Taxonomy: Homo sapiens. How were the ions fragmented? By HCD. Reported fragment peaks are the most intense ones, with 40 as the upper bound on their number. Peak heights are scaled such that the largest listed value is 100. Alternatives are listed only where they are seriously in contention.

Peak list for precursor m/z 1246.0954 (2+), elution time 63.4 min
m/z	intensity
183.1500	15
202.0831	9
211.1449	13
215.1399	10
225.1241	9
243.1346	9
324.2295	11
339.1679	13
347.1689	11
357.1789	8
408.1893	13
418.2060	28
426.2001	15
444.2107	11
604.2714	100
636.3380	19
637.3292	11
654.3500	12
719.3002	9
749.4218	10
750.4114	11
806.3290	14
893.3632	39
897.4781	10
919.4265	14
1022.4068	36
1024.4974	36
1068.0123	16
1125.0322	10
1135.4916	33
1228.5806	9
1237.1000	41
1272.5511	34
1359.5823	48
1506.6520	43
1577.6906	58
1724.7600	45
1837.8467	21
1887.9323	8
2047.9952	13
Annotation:
604.2714,y6
1577.6906,y15
1359.5823,y13
1724.7600,y16
1506.6520,y14
1237.1000,precursor-18^2
893.3632,y9
1024.4974,y19^2
1022.4068,y10
1272.5511,y12
1135.4916,y11
418.2060,y4
1837.8467,y17
636.3380,b6-18
1068.0123,y20^2
183.1500,PI-28 internal
426.2001,b4-18
806.3290,y8
919.4265,y17^2
339.1679,b3-18
2047.9952,y19
211.1449,PI internal
654.3500,b6
750.4114,b7-17
324.2295,PIL internal
347.1689,y3
444.2107,b4
1125.0322,y21^2
897.4781,b8-17
215.1399,a2
749.4218,b7-18
225.1241,b2-18
719.3002,y7
243.1346,b2
202.0831,NS internal
1887.9323,b17
357.1789,b3
Putative peptide: ELNSPILFAFSHLESSDGEAGRD
Posterior probability: 99%
Formula: C108H163N29O39
Precursor mass error: +4.0 ppm
Share of listed intensity explained: 96%
Taxon: Homo sapiens
Measured neutral mass: 2490.176 Da